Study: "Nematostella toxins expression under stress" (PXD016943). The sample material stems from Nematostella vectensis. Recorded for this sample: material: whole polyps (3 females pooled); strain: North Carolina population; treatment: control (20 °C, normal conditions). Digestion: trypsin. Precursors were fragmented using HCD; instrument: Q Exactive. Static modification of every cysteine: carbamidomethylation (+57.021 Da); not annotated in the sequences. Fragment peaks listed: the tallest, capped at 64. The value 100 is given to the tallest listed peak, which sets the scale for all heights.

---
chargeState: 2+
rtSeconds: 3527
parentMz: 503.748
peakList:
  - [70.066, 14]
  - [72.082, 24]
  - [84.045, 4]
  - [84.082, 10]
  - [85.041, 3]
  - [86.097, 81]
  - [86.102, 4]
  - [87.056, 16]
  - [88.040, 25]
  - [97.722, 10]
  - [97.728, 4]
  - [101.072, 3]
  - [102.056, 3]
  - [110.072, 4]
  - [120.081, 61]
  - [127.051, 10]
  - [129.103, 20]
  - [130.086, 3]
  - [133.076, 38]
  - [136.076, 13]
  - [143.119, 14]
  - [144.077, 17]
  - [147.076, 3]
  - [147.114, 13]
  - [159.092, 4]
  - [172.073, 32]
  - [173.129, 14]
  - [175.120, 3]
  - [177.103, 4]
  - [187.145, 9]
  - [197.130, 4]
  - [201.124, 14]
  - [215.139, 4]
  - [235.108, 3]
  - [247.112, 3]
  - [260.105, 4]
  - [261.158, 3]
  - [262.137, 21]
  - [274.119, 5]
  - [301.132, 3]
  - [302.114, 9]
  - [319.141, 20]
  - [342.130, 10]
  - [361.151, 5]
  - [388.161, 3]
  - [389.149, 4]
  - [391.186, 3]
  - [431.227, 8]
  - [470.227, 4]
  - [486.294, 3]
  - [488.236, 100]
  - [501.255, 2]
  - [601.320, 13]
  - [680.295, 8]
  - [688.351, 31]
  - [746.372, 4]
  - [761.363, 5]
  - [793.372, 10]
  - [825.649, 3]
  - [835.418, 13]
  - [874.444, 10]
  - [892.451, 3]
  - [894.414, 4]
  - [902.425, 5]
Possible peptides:
#1 NGFSIPEDK, 99%
Explained intensity: 72%
Cleavages seen: 8 of 8
Measured neutral mass: 1005.481 Da
Order not fixed by the main ion series: none
Assignments: 147.11 (y(1)), 262.14 (y(2)), 391.19 (y(3)), 488.24 (y(4)), 601.32 (y(5)), 688.35 (y(6)), 835.42 (y(7)), 892.45 (y(8)), 172.07 (b(2)), 319.14 (b(3)), 129.10 (y(1)-H2O), 130.09 (y(1)-NH3), 470.23 (y(4)-H2O), 874.44 (y(8)-H2O), 301.13 (b(3)-H2O), 302.11 (b(3)-NH3), 388.16 (b(4)-H2O), 389.15 (b(4)-NH3), 501.26 (b(5)-H2O), 87.06 (a(1)), 144.08 (a(2)), 173.13 (internal SI-CO), 201.12 (internal SI), 235.11 (internal FS), 342.13 (internal PED), 70.07 (immonium P), 84.05 (immonium E-H2O), 84.08 (immonium K-NH3), 86.10 (immonium L/I), 88.04 (immonium D), 102.06 (immonium E), 120.08 (immonium F)